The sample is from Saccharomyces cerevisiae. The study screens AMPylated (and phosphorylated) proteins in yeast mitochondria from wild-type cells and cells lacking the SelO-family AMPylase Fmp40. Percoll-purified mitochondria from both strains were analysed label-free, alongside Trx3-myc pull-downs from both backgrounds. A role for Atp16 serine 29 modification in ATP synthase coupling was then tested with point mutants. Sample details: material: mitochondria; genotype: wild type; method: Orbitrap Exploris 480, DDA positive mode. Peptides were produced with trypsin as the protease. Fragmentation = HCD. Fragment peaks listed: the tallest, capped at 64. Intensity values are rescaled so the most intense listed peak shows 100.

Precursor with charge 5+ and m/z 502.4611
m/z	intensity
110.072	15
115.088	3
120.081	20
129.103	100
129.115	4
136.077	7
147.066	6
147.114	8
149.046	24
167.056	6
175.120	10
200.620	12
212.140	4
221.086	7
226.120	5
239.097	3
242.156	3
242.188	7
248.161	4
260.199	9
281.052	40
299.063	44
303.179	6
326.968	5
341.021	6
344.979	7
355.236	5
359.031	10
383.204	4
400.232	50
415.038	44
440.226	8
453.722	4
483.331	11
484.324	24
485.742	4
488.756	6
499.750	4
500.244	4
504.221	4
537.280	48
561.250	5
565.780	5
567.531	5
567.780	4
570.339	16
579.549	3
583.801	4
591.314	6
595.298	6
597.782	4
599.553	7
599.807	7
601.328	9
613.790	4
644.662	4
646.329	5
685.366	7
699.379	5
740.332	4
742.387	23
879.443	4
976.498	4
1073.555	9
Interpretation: LKDKDGNEFM[Oxidation]LKPPHGDGLPQR
Confidence in the match: confident, 99%
Molecular formula: C109H174N32O34S
Calculated mass: 2507.2591 Da
Mass error: +4.0 ppm
Bond coverage: 12 of 21
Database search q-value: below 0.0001
Observed mass: 2507.269 Da
Residues the ladder does not order: L1-K2, D3-M10, G18-L19
Labelled peaks:
400.232	y3
537.280	y10++
742.387	y7
120.081	immonium F
570.339	y5
110.072	immonium H
200.620	y3++
175.120	y1
1073.555	y10
601.328	y11++
440.226	y8++
242.188	b2
685.366	y6
488.756	y9++
303.179	y2
879.443	y8
383.204	y3-NH3
976.498	y9
504.221	internal-PPHGD
597.782	b10++
129.115	immonium R